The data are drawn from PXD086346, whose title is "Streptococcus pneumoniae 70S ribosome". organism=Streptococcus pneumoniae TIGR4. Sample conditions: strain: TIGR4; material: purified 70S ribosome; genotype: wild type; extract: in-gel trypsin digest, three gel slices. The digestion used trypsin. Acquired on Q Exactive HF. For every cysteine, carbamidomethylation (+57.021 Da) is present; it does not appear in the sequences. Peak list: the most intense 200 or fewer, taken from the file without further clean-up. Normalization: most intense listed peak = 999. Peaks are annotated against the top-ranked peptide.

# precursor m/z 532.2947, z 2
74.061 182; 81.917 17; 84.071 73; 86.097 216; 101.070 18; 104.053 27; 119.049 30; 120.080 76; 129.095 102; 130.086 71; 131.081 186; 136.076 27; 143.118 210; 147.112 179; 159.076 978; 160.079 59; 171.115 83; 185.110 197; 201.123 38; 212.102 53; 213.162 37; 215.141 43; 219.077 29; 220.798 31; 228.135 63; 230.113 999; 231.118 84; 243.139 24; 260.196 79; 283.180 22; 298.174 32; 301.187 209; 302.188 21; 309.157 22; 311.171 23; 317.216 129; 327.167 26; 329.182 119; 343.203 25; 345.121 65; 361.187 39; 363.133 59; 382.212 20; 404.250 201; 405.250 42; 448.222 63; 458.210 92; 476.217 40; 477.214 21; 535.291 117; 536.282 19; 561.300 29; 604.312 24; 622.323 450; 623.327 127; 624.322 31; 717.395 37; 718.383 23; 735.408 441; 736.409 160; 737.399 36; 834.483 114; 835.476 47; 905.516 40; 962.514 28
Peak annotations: [(74.06, "a1"), (86.10, "immonium L/I"), (104.05, "immonium M"), (130.09, "y1-NH3"), (131.08, "a2"), (147.11, "y1"), (159.08, "b2"), (160.08, "b2 M+1"), (201.12, "internal LS"), (212.10, "b3-H2O"), (213.16, "internal VL"), (219.08, "internal SM"), (228.14, "internal GAV"), (230.11, "b3"), (231.12, "b3 M+1"), (260.20, "y2"), (301.19, "a4"), (302.19, "a4 M+1"), (311.17, "b4-H2O"), (317.22, "y3"), (329.18, "b4"), (363.13, "internal SMSG"), (404.25, "y4"), (405.25, "y4 M+1"), (535.29, "y5"), (604.31, "y6-H2O"), (622.32, "y6"), (623.33, "y6 M+1"), (717.40, "y7-H2O"), (718.38, "y7-NH3"), (735.41, "y7"), (736.41, "y7 M+1"), (834.48, "y8"), (905.52, "y9")]
Leading candidate: TGAVLSMSGIK
Confidence: 50%
Could also be: TGAVLSMSGLK (confidence 50%)
Mass alone cannot separate the I and L versions.
Observed mass: 1062.575 Da